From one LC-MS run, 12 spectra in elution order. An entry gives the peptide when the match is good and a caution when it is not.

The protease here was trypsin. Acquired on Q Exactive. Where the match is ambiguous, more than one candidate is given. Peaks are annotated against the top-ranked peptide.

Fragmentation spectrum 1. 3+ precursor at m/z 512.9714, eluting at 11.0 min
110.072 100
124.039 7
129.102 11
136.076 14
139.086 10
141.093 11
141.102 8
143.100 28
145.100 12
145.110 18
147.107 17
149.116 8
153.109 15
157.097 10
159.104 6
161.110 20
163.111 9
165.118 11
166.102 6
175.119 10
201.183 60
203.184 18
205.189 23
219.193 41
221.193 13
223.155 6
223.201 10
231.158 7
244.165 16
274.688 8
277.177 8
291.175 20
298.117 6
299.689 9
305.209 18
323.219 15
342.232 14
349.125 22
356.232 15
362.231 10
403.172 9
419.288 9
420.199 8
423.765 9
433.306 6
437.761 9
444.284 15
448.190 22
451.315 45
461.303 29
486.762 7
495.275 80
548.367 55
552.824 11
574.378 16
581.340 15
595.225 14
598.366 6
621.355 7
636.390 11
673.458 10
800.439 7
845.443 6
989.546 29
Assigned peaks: 451.32 [y1]; 548.37 [y2]; 274.69 [y2++]; 231.16 [b1++]; 598.37 [b2]; 299.69 [b2++]; 356.23 [b3++]; 437.76 [b4++]; 989.55 [b5]; 495.28 [b5++]; 433.31 [y1-H2O]; 581.34 [b2-NH3]; 291.18 [b2-NH3++]; 486.76 [b5-NH3++]; 110.07 [imm. H]; 136.08 [imm. Y]; 305.21 [whole tag]
Proposed peptide: [iTRAQ8plex]-RHLYDPK[iTRAQ8plex]
Estimated confidence: very strong, 99%
Modified residues: an iTRAQ 8-plex tag on the N-terminus and an iTRAQ 8-plex tag on K7; Explained intensity: 40%; Measured neutral mass: 1535.892 Da

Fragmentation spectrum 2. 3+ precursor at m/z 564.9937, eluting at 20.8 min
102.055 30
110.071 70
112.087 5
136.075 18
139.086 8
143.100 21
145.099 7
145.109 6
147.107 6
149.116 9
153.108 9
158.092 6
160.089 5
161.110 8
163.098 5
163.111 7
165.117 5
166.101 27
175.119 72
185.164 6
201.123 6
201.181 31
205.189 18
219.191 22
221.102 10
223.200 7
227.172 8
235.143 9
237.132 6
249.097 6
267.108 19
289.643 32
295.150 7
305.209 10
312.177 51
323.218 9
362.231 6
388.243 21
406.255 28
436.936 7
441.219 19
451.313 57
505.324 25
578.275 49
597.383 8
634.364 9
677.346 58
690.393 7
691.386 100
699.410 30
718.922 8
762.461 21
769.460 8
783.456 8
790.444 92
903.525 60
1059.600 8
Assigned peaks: 175.12 [y1]; 312.18 [y2]; 441.22 [y3]; 578.28 [y4]; 289.64 [y4++]; 677.35 [y5]; 790.44 [y6]; 903.53 [y7]; 1059.60 [y9]; 406.26 [b1]; 505.32 [b2]; 634.36 [b3]; 691.39 [b4]; 158.09 [y1-NH3]; 295.15 [y2-NH3]; 227.17 [int(LI)]; 237.13 [int(VH)]; 249.10 [int(HE-H2O)]; 267.11 [int(HE)]; 102.06 [imm. E]; 110.07 [imm. H]; 112.09 [imm. R-NH3]; 305.21 [whole tag]
Proposed peptide: [iTRAQ8plex]-TVEGVLIVHEHR
Estimated confidence: very strong, 99%
Modified residues: an iTRAQ 8-plex tag on the N-terminus; Explained intensity: 64%; Measured neutral mass: 1691.959 Da

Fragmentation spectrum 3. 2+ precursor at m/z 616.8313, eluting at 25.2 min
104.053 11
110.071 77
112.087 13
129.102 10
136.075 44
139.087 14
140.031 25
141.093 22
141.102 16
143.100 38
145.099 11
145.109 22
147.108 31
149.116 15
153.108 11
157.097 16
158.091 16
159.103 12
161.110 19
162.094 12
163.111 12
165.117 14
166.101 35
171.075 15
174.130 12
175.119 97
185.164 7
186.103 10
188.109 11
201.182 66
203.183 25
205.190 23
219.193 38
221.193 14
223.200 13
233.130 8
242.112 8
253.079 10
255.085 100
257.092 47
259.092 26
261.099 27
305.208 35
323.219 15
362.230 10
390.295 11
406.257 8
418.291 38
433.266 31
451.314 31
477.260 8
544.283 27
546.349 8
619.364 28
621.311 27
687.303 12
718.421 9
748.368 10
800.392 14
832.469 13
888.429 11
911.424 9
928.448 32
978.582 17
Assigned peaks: 175.12 [y1]; 687.30 [y5]; 800.39 [y6]; 433.27 [b1]; 546.35 [b2]; 158.09 [y1-NH3]; 112.09 [imm. R-NH3]; 136.08 [imm. Y]; 305.21 [whole tag]
Proposed peptide: [iTRAQ8plex]-QLSYFDR
Estimated confidence: strong, 85%
Modified residues: an iTRAQ 8-plex tag on the N-terminus; Explained intensity: 18%; Measured neutral mass: 1231.648 Da

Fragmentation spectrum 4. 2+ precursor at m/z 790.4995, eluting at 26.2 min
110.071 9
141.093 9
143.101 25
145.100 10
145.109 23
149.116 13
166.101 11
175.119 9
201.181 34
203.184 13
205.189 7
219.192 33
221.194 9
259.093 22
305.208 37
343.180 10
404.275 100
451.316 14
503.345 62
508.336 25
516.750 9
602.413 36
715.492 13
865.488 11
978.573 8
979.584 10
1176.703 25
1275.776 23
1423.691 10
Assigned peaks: 451.32 [y1]; 508.34 [y2]; 865.49 [y7]; 978.57 [y8]; 1176.70 [y10]; 404.28 [b1]; 503.35 [b2]; 602.41 [b3]; 715.49 [b4]; 305.21 [whole tag]; 979.58 [y8 iso1]
Proposed peptide: [iTRAQ8plex]-VVVLGSGGVGK[iTRAQ8plex]
Estimated confidence: very strong, 99%
Modified residues: an iTRAQ 8-plex tag on the N-terminus and an iTRAQ 8-plex tag on K11; Explained intensity: 55%; Measured neutral mass: 1578.984 Da

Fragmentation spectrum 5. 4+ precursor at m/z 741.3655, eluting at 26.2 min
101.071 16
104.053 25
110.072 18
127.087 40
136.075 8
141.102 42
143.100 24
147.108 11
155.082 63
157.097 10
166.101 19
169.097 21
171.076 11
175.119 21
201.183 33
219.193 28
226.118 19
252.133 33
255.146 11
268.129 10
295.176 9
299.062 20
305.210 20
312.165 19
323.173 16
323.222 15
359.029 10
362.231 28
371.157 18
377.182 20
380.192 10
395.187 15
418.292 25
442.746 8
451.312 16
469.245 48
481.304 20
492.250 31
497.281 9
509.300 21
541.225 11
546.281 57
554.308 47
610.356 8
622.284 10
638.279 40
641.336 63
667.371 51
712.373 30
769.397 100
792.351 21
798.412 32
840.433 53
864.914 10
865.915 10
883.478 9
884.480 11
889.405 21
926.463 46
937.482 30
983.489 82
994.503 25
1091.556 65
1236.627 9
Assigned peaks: 175.12 [y1]; 497.28 [y5]; 554.31 [y6]; 641.34 [y7]; 712.37 [y8]; 769.40 [y9]; 840.43 [y10]; 937.48 [y11]; 469.25 [y11++]; 994.50 [y12]; 1091.56 [y13]; 546.28 [y13++]; 864.91 [y20++]; 362.23 [b1]; 509.30 [b2]; 610.36 [b3]; 667.37 [b4]; 798.41 [b5]; 926.46 [b6]; 983.49 [b7]; 255.15 [y2-NH3]; 312.17 [y3-NH3]; 481.30 [a2]; 127.09 [int(GP-CO)]; 141.10 [int(PA-CO)]; 155.08 [int(GP)]; 169.10 [int(PA)]; 171.08 [int(P[Oxidation]G)]; 226.12 [int(GPA)]; 252.13 [int(GPP)]; 268.13 [int(GPP[Oxidation])]; 323.17 [int(PGPA)]; 371.16 [int(PSGE)]; 380.19 [int(QGPP)]; 541.23 [int(P[Oxidation]GPSGE)]; 101.07 [imm. Q]; 104.05 [imm. M]; 305.21 [whole tag]
Proposed peptide: [iTRAQ8plex]-GFTGMQGPPGPP[Oxidation]GPSGEPGPAGASGPAGPR
Estimated confidence: weak, 60%
Competing matches: [iTRAQ8plex]-GFTGMQGPP[Oxidation]GPPGPSGEPGPAGASGPAGPR (very weak, 25%)
Same sequence; the site is what is uncertain.
Measured neutral mass: 2961.433 Da

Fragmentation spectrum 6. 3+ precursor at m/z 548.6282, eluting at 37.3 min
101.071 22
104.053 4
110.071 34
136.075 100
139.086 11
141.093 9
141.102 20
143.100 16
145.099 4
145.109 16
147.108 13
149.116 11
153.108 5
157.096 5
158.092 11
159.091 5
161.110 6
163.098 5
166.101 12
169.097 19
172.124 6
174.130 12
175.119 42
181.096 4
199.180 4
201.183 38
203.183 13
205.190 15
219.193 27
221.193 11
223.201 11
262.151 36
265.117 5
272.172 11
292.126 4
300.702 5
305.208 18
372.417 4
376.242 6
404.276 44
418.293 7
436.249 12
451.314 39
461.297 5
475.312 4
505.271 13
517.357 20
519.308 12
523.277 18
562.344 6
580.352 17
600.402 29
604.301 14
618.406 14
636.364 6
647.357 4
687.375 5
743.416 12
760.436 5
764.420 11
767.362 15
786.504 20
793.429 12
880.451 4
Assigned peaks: 175.12 [y1]; 262.15 [y2]; 604.30 [y5]; 767.36 [y6]; 880.45 [y7]; 436.25 [b1]; 523.28 [b2]; 636.36 [b3]; 764.42 [b4]; 158.09 [y1-NH3]; 505.27 [b2-H2O]; 101.07 [imm. Q]; 104.05 [imm. M]; 136.08 [imm. Y]; 305.21 [whole tag]
Proposed peptide: [iTRAQ8plex]-MSLQLYQVDSR
Estimated confidence: very strong, 99%
Modified residues: an iTRAQ 8-plex tag on the N-terminus; Explained intensity: 34%; Measured neutral mass: 1642.863 Da

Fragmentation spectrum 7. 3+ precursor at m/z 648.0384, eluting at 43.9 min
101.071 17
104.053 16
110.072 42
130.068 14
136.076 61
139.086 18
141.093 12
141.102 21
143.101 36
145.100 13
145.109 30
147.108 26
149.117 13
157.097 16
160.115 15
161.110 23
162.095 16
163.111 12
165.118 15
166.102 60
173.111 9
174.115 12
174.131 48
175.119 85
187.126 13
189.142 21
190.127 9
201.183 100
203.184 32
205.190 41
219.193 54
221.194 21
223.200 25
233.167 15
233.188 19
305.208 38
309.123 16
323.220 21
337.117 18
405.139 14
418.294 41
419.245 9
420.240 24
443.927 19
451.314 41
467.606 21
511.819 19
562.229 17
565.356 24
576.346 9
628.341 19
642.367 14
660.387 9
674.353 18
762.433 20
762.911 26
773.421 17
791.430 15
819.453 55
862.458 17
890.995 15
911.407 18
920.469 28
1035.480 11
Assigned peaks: 175.12 [y1]; 419.25 [y3]; 660.39 [y5]; 791.43 [y6]; 920.47 [y7]; 1035.48 [y8]; 762.91 [y10++]; 418.29 [b1]; 511.82 [b4++]; 576.35 [b5++]; 762.43 [b8++]; 819.45 [b9-NH3++]; 642.37 [prec-NH3+++]; 101.07 [imm. Q]; 104.05 [imm. M]
Proposed peptide: [iTRAQ8plex]-IGK[iTRAQ8plex]DEMLQMIR
Estimated confidence: very strong, 99%
Modified residues: an iTRAQ 8-plex tag on the N-terminus and an iTRAQ 8-plex tag on K3; Explained intensity: 23%; Measured neutral mass: 1941.093 Da

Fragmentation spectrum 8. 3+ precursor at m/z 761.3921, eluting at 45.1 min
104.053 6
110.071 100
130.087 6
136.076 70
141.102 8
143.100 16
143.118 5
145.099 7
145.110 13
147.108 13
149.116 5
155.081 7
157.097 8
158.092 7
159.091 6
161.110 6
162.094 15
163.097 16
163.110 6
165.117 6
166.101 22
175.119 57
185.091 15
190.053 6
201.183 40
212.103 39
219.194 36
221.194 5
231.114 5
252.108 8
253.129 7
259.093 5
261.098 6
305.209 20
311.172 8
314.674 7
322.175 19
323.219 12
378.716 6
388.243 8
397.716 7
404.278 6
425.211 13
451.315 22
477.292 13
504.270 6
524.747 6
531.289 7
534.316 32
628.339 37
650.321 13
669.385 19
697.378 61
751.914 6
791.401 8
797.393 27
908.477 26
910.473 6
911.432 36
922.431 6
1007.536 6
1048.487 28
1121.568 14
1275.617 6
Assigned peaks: 175.12 [y1]; 650.32 [y5]; 797.39 [y6]; 911.43 [y7]; 1048.49 [y8]; 524.75 [y8++]; 1275.62 [y10]; 477.29 [b2]; 534.32 [b3]; 697.38 [b4]; 908.48 [b6]; 1007.54 [b7]; 1121.57 [b8]; 158.09 [y1-NH3]; 669.39 [a4]; 212.10 [int(PN)]; 252.11 [int(HN)]; 311.17 [int(PNV)]; 425.21 [int(PNVN)]; 110.07 [imm. H]; 136.08 [imm. Y]; 159.09 [imm. W]; 305.21 [whole tag]
Proposed peptide: [iTRAQ8plex]-TAGYPNVNIHNFTTSWR
Estimated confidence: very strong, 99%
Modified residues: an iTRAQ 8-plex tag on the N-terminus; Explained intensity: 58%; Measured neutral mass: 2281.154 Da

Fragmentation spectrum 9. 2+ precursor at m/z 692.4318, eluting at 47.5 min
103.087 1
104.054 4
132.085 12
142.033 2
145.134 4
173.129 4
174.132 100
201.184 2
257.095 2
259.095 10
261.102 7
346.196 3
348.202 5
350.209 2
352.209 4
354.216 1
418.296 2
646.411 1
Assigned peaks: 418.30 [b1]; 646.41 [b3]; 104.05 [imm. M]
Proposed peptide: [iTRAQ8plex]-LLDMVGK[iTRAQ8plex]
Estimated confidence: strong, 90%
Modified residues: an iTRAQ 8-plex tag on the N-terminus and an iTRAQ 8-plex tag on K7; Explained intensity: 4%; Measured neutral mass: 1382.849 Da

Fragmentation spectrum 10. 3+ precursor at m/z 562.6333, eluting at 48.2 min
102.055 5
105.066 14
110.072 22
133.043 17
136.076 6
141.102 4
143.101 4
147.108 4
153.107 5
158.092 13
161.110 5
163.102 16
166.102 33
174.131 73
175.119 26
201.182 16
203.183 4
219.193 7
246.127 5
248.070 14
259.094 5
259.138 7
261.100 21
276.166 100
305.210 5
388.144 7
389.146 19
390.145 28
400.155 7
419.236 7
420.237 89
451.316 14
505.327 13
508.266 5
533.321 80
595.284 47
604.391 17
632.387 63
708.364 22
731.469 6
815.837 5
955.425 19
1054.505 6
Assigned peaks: 175.12 [y1]; 276.17 [y2]; 595.28 [y5]; 708.36 [y6]; 955.43 [y8]; 1054.51 [y9]; 420.24 [b1]; 533.32 [b2]; 632.39 [b3]; 731.47 [b4]; 158.09 [y1-NH3]; 259.14 [y2-NH3]; 505.33 [a2]; 604.39 [a3]; 248.07 [int(SC[Carbamidomethyl])]; 133.04 [imm. C(cam)]; 305.21 [whole tag]
Proposed peptide: [iTRAQ8plex]-DLVVSC[Carbamidomethyl]LGFDTR
Estimated confidence: very strong, 99%
Modified residues: an iTRAQ 8-plex tag on the N-terminus and carbamidomethylation on C6; Explained intensity: 61%; Measured neutral mass: 1684.878 Da

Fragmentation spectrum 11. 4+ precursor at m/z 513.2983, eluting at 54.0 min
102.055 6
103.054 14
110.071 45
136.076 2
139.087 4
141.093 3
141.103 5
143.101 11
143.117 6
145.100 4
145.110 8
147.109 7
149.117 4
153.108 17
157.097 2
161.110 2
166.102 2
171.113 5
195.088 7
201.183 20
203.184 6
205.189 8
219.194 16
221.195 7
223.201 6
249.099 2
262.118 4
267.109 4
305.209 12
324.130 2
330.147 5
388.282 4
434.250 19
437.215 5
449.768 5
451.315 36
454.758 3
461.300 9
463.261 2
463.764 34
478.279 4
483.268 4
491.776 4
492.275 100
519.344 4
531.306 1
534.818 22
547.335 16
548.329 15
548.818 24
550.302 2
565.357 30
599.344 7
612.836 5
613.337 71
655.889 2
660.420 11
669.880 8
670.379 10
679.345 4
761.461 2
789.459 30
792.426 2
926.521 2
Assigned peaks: 451.32 [y1]; 565.36 [y2]; 434.25 [b1]; 547.34 [b2]; 660.42 [b3]; 789.46 [b4]; 926.52 [b5]; 463.76 [b5++]; 492.28 [b6++]; 548.82 [b7++]; 613.34 [b8++]; 669.88 [b9++]; 548.33 [y2-NH3]; 454.76 [b5-H2O++]; 483.27 [b6-H2O++]; 519.34 [a2]; 143.12 [int(GI-CO)]; 171.11 [int(GI)]; 195.09 [int(HG)]; 262.12 [int(FN)]; 267.11 [int(EH)]; 324.13 [int(EHG)]; 437.22 [int(IEHG)]; 102.06 [imm. E]; 110.07 [imm. H]; 305.21 [whole tag]; 670.38 [b9++ iso1]
Proposed peptide: [iTRAQ8plex]-EIIEHGIELFNK[iTRAQ8plex]
Estimated confidence: very strong, 99%
Modified residues: an iTRAQ 8-plex tag on the N-terminus and an iTRAQ 8-plex tag on K12; Explained intensity: 69%; Measured neutral mass: 2049.164 Da

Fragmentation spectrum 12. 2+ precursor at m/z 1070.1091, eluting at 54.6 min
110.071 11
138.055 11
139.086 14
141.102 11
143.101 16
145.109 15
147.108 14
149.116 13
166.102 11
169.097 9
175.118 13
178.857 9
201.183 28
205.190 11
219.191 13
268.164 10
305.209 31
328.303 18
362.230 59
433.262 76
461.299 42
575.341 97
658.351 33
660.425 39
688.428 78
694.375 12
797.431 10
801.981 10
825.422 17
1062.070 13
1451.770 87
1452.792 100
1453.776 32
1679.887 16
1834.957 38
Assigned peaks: 175.12 [y1]; 658.35 [y6]; 1451.77 [y14]; 362.23 [b1]; 461.30 [b2]; 575.34 [b3]; 688.43 [b4]; 660.43 [a4]; 141.10 [int(PA-CO)]; 169.10 [int(PA)]; 268.16 [int(LPG)]; 305.21 [whole tag]
Proposed peptide: [iTRAQ8plex]-GVNLPGAELVNLPAVSER
Estimated confidence: strong, 90%
Modified residues: an iTRAQ 8-plex tag on the N-terminus; Explained intensity: 50%; Measured neutral mass: 2138.204 Da